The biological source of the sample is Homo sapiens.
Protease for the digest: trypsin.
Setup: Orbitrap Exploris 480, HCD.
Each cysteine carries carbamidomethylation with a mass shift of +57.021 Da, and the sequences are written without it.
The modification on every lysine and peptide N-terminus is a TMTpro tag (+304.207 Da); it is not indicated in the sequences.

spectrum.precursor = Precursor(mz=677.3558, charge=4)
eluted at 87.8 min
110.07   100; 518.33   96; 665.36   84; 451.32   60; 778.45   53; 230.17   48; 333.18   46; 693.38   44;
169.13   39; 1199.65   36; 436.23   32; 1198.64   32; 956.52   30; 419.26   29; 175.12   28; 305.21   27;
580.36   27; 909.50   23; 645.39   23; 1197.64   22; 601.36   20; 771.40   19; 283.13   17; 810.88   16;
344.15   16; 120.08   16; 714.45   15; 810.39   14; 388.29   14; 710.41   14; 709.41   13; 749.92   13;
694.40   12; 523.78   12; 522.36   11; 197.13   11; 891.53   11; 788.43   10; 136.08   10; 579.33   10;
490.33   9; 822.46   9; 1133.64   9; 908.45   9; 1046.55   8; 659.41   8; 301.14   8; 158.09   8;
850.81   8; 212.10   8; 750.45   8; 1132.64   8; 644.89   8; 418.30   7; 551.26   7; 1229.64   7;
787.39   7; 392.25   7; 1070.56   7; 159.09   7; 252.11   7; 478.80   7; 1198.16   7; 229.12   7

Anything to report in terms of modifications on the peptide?
Yes, it carries oxidation on M3.

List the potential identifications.
- NVM[Oxidation]LLPVGSADDGAHSQNEK: near certain

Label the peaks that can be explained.
immonium H = 110.07 | b2 = 518.33 | b3 = 665.36 | y1 = 451.32 | b4 = 778.45 | int(PV-CO) = 169.13 | b1 = 419.26 | intact tag = 305.21 | y2 = 580.36 | y5 = 909.50 | b3-CH4SO = 601.36 | y13 2+ M+1 = 810.88 | b4-CH4SO = 714.45 | y13 2+ = 810.39 | y3 = 694.40 | y6 2+ = 523.78 | int(PV) = 197.13 | b5 = 891.53 | a2 = 490.33 | y4 = 822.46 | y15 2+ = 908.45 | y6 = 1046.55 | a4 = 750.45